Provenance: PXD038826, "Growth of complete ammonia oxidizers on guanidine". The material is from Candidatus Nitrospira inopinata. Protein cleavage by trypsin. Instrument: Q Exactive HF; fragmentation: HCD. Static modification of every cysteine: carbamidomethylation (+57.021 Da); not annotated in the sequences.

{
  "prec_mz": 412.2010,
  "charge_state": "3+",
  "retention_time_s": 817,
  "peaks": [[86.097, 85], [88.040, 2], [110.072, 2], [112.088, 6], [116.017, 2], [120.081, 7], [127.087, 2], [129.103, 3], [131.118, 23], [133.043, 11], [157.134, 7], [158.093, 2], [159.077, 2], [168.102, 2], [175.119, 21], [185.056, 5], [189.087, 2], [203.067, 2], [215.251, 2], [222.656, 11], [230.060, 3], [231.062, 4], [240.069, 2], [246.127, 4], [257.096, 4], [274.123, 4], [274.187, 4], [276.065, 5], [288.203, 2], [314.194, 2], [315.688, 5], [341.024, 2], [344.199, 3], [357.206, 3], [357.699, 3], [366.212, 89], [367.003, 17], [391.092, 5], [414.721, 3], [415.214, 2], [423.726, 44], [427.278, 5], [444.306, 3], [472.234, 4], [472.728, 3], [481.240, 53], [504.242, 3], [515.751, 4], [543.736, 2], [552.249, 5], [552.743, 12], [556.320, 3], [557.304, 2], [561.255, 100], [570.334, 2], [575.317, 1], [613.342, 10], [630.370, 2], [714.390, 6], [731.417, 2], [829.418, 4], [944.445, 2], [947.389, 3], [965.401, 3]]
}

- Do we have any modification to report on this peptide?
  No, nothing to report.

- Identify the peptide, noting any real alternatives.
  LCDDTGELRR (very high)

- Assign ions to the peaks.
  - imm. L/I, 86.097
- imm. D, 88.040
- imm. R-NH3, 112.088
- imm. C(cam), 133.043
- y1-NH3, 158.093
- int. TG, 159.077
- y1, 175.119
- int. DD-CO, 203.067
- y3^2, 222.656
- int. DD, 231.062
- a2, 246.127
- b2, 274.123
- int. CD, 276.065
- y2-NH3, 314.194
- y5^2, 315.688
- y6-H2O^2, 357.206
- y6-NH3^2, 357.699
- y6^2, 366.212
- int. CDD, 391.092
- y7-H2O^2, 414.721
- y7-NH3^2, 415.214
- y7^2, 423.726
- y3-NH3, 427.278
- y3, 444.306
- y8-H2O^2, 472.234
- y8-NH3^2, 472.728
- y8^2, 481.240
- y9-H2O^2, 552.249
- y9-NH3^2, 552.743
- y4-NH3, 556.320
- y9^2, 561.255
- y5-NH3, 613.342
- y5, 630.370
- y6-NH3, 714.390
- y6, 731.417
- y7-NH3, 829.418
- y8-NH3, 944.445

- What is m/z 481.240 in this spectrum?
  That peak, m/z 481.240, is y8^2: the last 8 residues (DDTGELRR), charge 2+.